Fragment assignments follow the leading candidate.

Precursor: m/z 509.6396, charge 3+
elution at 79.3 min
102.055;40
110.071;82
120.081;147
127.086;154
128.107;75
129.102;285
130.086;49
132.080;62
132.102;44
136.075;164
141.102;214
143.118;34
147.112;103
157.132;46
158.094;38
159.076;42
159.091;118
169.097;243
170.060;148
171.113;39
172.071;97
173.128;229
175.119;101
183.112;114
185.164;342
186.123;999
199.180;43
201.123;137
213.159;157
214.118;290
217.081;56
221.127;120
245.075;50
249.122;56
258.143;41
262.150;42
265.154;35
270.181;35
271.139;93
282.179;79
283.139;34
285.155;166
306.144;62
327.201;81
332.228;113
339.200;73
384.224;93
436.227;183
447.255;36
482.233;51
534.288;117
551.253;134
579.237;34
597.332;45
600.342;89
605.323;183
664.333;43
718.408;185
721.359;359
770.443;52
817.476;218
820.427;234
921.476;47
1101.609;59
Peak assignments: a2 (186.123), b2 (214.118), y1-H2O (129.102), y8 (817.476), y7 (718.408), y6 (605.323), int(NGI) (285.155), y5 (534.288), y3 (332.228), y1 (147.112), int(VNG) (271.139), int(IVNG) (384.224), b3 (327.201), y1-NH3 (130.086), b6 (597.332), y4 (447.255), int(GIV) (270.181)
Best candidate: NVIVNGIVLASDGKK
Estimated probability: 0.90
Modified residues: none
Elemental formula: C67H119N19O21
Theoretical neutral mass: 1525.8828 Da
Mass error: +9.3 ppm
Intensity explained: 39%
Backbone bonds with an ion: 10 of 14
Observed mass: 1525.897 Da

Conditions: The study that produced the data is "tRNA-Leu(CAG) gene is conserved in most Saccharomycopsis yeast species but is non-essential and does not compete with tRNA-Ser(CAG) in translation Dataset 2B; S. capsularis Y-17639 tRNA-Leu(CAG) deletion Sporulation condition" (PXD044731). In terms of species, the sample is from Saccharomycopsis capsularis. Cells scraped from YM agar after 24 days; Preomics iST lysis, LysC/trypsin digestion, optional iST fractionation; C18 nanoLC (60 or 180 min gradient) on Q Exactive, data-dependent top-12 HCD. Digestion protease: trypsin. Acquisition: HCD on Q Exactive.